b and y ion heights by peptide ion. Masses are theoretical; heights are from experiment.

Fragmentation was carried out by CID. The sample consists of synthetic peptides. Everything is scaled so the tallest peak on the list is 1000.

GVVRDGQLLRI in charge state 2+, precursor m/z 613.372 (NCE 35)
938.542 / 267 (b9+)
825.458 / 267 (b8+)
814.478 / 267 (y7+)
712.374 / 133 (b7+)
699.451 / 867 (y6+)
584.315 / 133 (b6+)
547.825 / 1000 (b10++)
527.294 / 800 (b5+)
514.371 / 67 (y4+)
412.267 / 133 (b4+)
288.203 / 67 (y2+)

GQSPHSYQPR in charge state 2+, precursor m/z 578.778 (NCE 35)
982.438 / 10 (b9+)
971.469 / 100 (y8+)
885.385 / 330 (b8+)
884.437 / 350 (y7+)
787.385 / 110 (y6+)
757.326 / 60 (b7+)
650.326 / 310 (y5+)
594.263 / 30 (b6+)
563.294 / 190 (y4+)
550.268 / 30 (y9++)
507.231 / 20 (b5+)
491.723 / 10 (b9++)
486.238 / 320 (y8++)
442.722 / 1000 (y7++)
400.230 / 110 (y3+)
394.196 / 620 (y6++)
370.172 / 40 (b4+)
273.119 / 90 (b3+)
272.172 / 170 (y2+)
186.087 / 50 (b2+)
175.119 / 30 (y1+)

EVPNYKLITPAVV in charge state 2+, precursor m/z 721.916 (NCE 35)
1226.678 / 30 (b11+)
1214.714 / 50 (y11+)
1058.588 / 210 (b9+)
1003.619 / 10 (y9+)
957.540 / 220 (b8+)
844.456 / 10 (b7+)
840.555 / 30 (y8+)
712.460 / 40 (y7+)
663.377 / 510 (b12++)
657.395 / 10 (y12++)
613.843 / 120 (b11++)
607.861 / 1000 (y11++)
603.277 / 30 (b5+)
599.376 / 30 (y6+)
486.292 / 240 (y5+)
385.245 / 170 (y4+)

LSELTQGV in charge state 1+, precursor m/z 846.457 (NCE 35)
733.373 / 90 (y7+)
729.378 / 510 (b7+)
672.356 / 1000 (b6+)
646.341 / 160 (y6+)
544.298 / 290 (b5+)
517.298 / 140 (y5+)
443.250 / 120 (b4+)
404.214 / 250 (y4+)
330.166 / 120 (b3+)
303.166 / 90 (y3+)

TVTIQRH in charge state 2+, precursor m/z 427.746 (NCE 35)
699.415 / 220 (b6+)
654.368 / 750 (y5+)
553.320 / 150 (y4+)
440.236 / 230 (y3+)
415.255 / 100 (b4+)
377.222 / 80 (y6++)
350.211 / 750 (b6++)
327.688 / 1000 (y5++)
312.178 / 90 (y2+)
302.171 / 70 (b3+)
277.164 / 20 (y4++)
201.123 / 210 (b2+)
156.077 / 100 (y1+)

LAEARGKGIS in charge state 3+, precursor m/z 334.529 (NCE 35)
448.769 / 20 (b9++)
444.749 / 1000 (y9++)
409.230 / 670 (y8++)
392.227 / 20 (b8++)
344.709 / 80 (y7++)
185.128 / 70 (b2+)

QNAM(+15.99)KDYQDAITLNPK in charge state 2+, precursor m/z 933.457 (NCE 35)
1622.748 / 62 (b14+)
1405.732 / 62 (y12+)
1294.573 / 125 (b11+)
1277.637 / 375 (y11+)
1162.610 / 250 (y10+)
1110.452 / 125 (b9+)
999.547 / 125 (y9+)
871.488 / 312 (y8+)
869.427 / 1000 (y15++)
867.367 / 125 (b7+)
860.404 / 125 (b15++)
812.406 / 125 (y14++)
776.887 / 125 (y13++)
756.461 / 375 (y7+)
754.856 / 62 (b13++)
703.370 / 125 (y12++)
685.424 / 62 (y6+)
572.340 / 312 (y5+)
358.208 / 125 (y3+)

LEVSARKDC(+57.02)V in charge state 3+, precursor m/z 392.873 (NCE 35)
532.264 / 340 (y9++)
467.742 / 1000 (y8++)
418.208 / 60 (y7++)
342.202 / 10 (b3+)
243.134 / 140 (b2+)

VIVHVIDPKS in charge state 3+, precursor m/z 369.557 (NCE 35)
776.466 / 10 (b7+)
661.440 / 10 (b6+)
658.377 / 30 (y6+)
559.309 / 30 (y5+)
548.355 / 30 (b5+)
504.298 / 170 (y9++)
501.311 / 20 (b9++)
449.287 / 40 (b4+)
447.756 / 770 (y8++)
446.225 / 30 (y4+)
398.222 / 30 (y7++)
388.737 / 680 (b7++)
331.198 / 1000 (y3+)
329.692 / 20 (y6++)
274.681 / 10 (b5++)
213.160 / 220 (b2+)

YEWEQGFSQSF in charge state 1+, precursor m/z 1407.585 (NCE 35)
1244.522 / 10 (y10+)
1242.506 / 1000 (b10+)
1155.474 / 970 (b9+)
1115.479 / 760 (y9+)
1027.416 / 470 (b8+)
940.384 / 990 (b7+)
929.400 / 160 (y8+)
800.357 / 490 (y7+)
793.315 / 160 (b6+)
736.294 / 270 (b5+)
672.299 / 140 (y6+)
615.277 / 30 (y5+)
608.235 / 220 (b4+)
479.193 / 90 (b3+)
468.209 / 20 (y4+)

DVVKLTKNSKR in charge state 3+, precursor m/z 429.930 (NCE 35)
784.493 / 10 (b7+)
656.398 / 10 (b6+)
557.335 / 40 (b10++)
537.343 / 1000 (y9++)
504.289 / 80 (y4+)
487.809 / 190 (y8++)
449.771 / 20 (b8++)
442.266 / 10 (b4+)
423.761 / 330 (y7++)
390.246 / 50 (y3+)
367.219 / 30 (y6++)
328.703 / 10 (b6++)
316.696 / 10 (y5++)
314.171 / 10 (b3+)
303.214 / 10 (y2+)
252.648 / 40 (y4++)
215.103 / 120 (b2+)
175.119 / 40 (y1+)